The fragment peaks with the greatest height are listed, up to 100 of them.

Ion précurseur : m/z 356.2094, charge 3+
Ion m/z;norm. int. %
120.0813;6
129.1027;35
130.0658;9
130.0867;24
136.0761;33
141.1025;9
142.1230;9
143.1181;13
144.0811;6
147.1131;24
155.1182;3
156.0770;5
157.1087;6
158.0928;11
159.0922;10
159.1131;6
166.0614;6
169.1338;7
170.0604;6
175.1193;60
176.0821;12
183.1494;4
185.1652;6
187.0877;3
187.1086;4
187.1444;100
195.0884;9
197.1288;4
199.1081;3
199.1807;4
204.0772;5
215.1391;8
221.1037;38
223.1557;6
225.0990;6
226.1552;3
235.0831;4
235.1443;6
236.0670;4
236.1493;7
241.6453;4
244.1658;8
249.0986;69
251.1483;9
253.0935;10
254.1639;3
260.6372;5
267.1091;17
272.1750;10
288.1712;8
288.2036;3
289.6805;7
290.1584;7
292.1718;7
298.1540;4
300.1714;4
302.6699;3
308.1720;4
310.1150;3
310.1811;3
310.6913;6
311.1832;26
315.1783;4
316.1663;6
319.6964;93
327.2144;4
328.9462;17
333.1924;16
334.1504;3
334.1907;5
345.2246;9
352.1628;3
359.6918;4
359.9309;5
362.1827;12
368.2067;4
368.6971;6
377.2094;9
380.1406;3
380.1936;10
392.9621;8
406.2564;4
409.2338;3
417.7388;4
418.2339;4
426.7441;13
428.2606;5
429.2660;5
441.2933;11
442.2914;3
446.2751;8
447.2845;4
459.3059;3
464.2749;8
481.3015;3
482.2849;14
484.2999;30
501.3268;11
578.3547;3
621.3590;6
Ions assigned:
y1	175.1193
y4	501.3268
y5++	319.6964
y6++	377.2094
y7++	426.7441
b2	215.1391
y1-H2O	157.1087
y1-NH3	158.0928
y4-NH3	484.2999
y5-NH3	621.3590
y5-NH3++	311.1832
y6-H2O++	368.2067
y7-H2O++	417.7388
y7-NH3++	418.2339
b2-H2O	197.1288
a2	187.1444
int HGI	308.1720
int DHG	310.1150
int GIR	327.2144
int VDH	352.1628
int HGIR	464.2749
Plausible peptides:
  TLVDHGIRR, probability 0.99
Formula: C45H79N17O13 | Intensity explained: 37% | Protein: Acetyl-CoA carboxylase 1 (ACACA, Q13085) | Position in protein: 1318-1326 | Peptide ends: one end was not made by the enzyme

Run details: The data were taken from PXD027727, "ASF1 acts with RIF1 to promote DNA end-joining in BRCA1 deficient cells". In terms of species, the sample is from Homo sapiens. Recorded for this sample: strain: HEK293T; material: cells; genotype: overexpression of SFB-tagged ASF1A; treatment: bait: SFB-ASF1A; extract: tandem affinity purification. Peptides were produced with trypsin as the protease. MS instrument: Q Exactive HF | fragmentation: HCD.